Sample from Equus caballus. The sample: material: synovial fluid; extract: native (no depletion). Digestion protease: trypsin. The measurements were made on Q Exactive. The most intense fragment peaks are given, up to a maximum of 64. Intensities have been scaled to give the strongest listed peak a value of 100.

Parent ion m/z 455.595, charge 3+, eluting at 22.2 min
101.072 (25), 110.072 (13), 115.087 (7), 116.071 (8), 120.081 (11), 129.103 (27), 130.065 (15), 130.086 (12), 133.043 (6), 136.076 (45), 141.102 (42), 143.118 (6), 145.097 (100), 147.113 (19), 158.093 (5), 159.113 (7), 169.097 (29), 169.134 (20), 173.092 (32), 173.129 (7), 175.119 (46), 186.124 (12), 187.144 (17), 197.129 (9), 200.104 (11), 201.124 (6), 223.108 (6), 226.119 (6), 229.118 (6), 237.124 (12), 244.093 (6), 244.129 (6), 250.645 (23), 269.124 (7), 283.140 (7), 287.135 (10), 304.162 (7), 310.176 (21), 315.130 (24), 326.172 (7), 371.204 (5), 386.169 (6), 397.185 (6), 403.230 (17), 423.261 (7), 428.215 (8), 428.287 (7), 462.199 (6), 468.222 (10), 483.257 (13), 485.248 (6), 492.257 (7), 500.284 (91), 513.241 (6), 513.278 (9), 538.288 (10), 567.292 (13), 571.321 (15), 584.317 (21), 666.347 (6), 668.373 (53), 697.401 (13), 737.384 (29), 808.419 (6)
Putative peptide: [Carbamidomethyl]-VNNKALPAPVER
Confidence in the match: 70%
Neutral mass: 1363.763 Da
Labelled peaks: a1 (129.103) | y1-17 (158.093) | y1 (175.119) | y4^2+ (250.645) | y2-17 (287.135) | y2 (304.162) | internal-PVE (326.172) | y3 (403.230) | y4-17 (483.257) | y4 (500.284) | b4 (513.278) | b5-17 (567.292) | y5 (571.321) | b5 (584.317) | y6 (668.373) | b6 (697.401)